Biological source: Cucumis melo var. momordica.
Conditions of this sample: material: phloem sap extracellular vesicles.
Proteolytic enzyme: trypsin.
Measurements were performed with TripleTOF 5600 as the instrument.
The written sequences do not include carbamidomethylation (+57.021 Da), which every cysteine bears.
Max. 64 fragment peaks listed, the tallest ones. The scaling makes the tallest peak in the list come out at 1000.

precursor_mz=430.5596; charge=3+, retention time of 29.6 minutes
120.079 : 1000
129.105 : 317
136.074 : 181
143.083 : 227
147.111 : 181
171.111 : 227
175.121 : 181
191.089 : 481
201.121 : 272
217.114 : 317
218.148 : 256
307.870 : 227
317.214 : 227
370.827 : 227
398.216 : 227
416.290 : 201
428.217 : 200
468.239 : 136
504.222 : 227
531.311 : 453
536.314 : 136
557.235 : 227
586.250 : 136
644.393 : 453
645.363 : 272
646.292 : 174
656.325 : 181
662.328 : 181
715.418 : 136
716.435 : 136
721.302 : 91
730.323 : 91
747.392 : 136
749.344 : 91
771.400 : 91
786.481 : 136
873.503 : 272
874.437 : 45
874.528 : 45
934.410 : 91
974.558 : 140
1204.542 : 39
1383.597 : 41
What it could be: {"SMPTSAALDVVAK": "90%"}
Modified residues: none | Formula: C55H96N14O19S | Calculated monoisotopic mass: 1288.6697 Da | Cleavages seen: 10 of 12 | From protein: phosphoglucomutase (alpha-D-glucose-1,6-bisphosphate-dependent) (E5676_scaffold426G00420, A0A5D3E3W5)
Explained peaks: y1 (147.111), y2-NH3 (201.121), y2 (218.148), y3 (317.214), y4 (416.290), internal-PTSAA (428.217), b5 (504.222), y5 (531.311), y11²⁺ (536.314), b6-H2O (557.235), y6 (644.393), b7 (646.292), y8 (786.481), y9 (873.503), y10 (974.558)